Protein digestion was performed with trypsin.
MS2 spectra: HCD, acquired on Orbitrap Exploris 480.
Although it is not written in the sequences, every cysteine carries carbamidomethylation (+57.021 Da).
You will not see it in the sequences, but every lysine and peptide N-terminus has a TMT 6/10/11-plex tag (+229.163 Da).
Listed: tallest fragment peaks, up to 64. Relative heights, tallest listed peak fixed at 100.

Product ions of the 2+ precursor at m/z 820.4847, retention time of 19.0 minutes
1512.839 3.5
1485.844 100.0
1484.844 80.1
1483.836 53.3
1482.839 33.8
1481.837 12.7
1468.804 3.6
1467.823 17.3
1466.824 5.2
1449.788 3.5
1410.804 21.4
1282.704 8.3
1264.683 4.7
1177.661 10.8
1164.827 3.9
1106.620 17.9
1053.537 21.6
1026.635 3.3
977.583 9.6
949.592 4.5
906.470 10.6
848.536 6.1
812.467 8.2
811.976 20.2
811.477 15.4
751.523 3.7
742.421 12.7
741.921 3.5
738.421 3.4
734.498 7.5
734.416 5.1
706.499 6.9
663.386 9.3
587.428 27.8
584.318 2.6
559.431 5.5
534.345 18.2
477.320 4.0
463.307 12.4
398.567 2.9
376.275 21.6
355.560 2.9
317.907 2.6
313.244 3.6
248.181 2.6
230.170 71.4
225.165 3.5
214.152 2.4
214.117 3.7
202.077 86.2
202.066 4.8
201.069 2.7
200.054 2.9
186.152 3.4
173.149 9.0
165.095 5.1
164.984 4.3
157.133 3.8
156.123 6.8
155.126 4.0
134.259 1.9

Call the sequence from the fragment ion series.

Precursor m/z 820.4847, charge 2+, neutral mass 1638.955 Da.

y series | from C-terminus | start H2O + H+ (19.018):
y1 376.275: +357.257 = K(+229.16)
y2 463.307: +87.032 = S
y3 534.345: +71.038 = A
y4 663.386: +129.041 = E
y6 906.470: +243.084 = possibly D + Q, or E + N, or G + W (order not shown)
y7 1053.537: +147.067 = F
Beyond the last y ion, up to the whole peptide (MH+): 586.43 = K(+229.16) with the terminal +229.16

b ladder from the N-terminus, baseline proton = 1.007:
b1 587.428: +586.421 = K(+229.16) with the terminal +229.16
b2 734.498: +147.070 = F
b3 848.536: +114.038 = N
b4 977.583: +129.047 = E
b5 1106.620: +129.037 = E
b6 1177.661: +71.041 = A
b7 1264.683: +87.022 = S
The gap from the last b ion to the whole peptide (MH+, less water) is 357.27, which corresponds to K(+229.16)

The peptide in the match is KFNEEASK, at 1638.955 Da by calculation.

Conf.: 99%
Peak assignments: [(376.28, "y1"), (463.31, "y2"), (534.35, "y3"), (663.39, "y4"), (906.47, "y6"), (1053.54, "y7"), (587.43, "b1"), (734.50, "b2"), (848.54, "b3"), (977.58, "b4"), (1106.62, "b5"), (1177.66, "b6"), (1264.68, "b7"), (559.43, "a1"), (706.50, "a2"), (949.59, "a4"), (811.48, "precursor-H2O 2+"), (811.98, "precursor-NH3 2+"), (230.17, "tag ion")]